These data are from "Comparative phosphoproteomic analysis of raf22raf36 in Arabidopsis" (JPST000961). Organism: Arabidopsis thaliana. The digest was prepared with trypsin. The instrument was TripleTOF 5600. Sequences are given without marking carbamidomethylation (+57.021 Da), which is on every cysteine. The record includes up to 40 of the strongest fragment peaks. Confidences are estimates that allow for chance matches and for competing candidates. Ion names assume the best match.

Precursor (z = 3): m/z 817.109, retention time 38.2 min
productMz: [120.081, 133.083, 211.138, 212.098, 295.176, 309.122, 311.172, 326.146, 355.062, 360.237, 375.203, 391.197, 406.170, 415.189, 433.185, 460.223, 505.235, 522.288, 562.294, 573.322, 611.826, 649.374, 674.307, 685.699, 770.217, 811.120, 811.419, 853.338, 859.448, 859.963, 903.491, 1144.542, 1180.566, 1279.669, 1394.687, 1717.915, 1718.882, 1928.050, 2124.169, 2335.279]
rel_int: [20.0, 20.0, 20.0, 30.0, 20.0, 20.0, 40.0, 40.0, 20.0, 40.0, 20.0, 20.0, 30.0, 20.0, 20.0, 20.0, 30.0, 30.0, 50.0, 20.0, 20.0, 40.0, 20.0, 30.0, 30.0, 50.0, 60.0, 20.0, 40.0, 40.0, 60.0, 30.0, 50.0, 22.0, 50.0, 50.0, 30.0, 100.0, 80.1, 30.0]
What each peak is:
m/z 360.24: y(3)+ +GRK
m/z 562.29: y(5)+ +SD
m/z 903.49: y(8)+ +LVE
m/z 1279.67: y(11)+ +VNY
m/z 1394.69: y(12)+ +D
m/z 1717.92: y(15)+ +PLI
m/z 1928.05: y(17)+ +PI
m/z 2124.17: y(19)+ +PV
m/z 2335.28: y(21)+ +PN
m/z 326.15: b(3)+ +NPN
m/z 674.31: y(6)-NH3+
m/z 309.12: b(3)-NH3+
m/z 406.17: b(4)-NH3+
m/z 505.24: b(5)-NH3+
m/z 311.17: internal NPV
m/z 391.20: internal NYL
Peptide candidates:
  NPNPVPIPLIDVNYLVESDGRK (prob. 90%)
Mods: none; Molecular formula: C110H177N29O34; Share of listed intensity explained: 49%; Bonds covered: 9 of 21; Neutral mass: 2448.305 Da; Residues whose order the peaks leave open: P2-N3, P4-V5, P6-I7, P8-I10, V12-Y14, L15-E17, S18-D19, G20-K22